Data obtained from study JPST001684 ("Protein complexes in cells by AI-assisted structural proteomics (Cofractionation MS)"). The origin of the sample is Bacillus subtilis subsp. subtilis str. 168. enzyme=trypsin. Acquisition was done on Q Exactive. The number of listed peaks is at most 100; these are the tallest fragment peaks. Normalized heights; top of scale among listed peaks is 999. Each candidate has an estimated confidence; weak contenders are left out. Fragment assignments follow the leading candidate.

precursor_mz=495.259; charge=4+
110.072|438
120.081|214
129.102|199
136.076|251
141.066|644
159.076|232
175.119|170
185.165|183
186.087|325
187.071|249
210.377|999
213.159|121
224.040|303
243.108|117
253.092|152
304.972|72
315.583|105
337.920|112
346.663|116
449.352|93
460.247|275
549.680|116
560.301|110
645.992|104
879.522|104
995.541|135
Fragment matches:
imm(H): 110.07
imm(Y): 136.08
a2: 159.08
y1: 175.12
b2: 187.07
y4: 460.25
y9: 995.54
Possible sequences:
1. ADGQVLVYHDIIGHGVER [60%]
2. something unlisted [40%]